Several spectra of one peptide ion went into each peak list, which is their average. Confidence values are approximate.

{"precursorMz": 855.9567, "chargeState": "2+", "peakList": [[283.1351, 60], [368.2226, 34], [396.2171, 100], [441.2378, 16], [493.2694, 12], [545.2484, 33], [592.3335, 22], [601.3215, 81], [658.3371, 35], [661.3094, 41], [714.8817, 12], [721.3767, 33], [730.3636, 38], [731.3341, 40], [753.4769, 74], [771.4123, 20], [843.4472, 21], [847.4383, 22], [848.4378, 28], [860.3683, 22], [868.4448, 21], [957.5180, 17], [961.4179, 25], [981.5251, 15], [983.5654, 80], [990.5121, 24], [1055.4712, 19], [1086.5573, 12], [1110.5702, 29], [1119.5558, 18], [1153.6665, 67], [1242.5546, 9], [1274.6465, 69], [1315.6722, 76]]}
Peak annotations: 601.3215 y6, 730.3636 y7, 843.4472 y8, 990.5121 y9, 1119.5558 y10, 1315.6722 y12, 658.3371 y12^2, 714.8817 y13^2, 283.1351 b3, 396.2171 b4, 493.2694 b5, 592.3335 b6, 721.3767 b7, 868.4448 b8, 981.5251 b9, 1110.5702 b10, 368.2226 a4, 847.4383 parent-NH3^2
Candidate: PGQLPVEFLEPSAAQK 99%
Modifications: none | Elemental formula: C78H123N19O24 | Share of listed intensity explained: 53% | Bonds covered: 8 of 15 | Order not shown by the fragments: P1-Q3, P11-K16

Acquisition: Sample species: Zea mays. The peptide ions were fragmented by CID.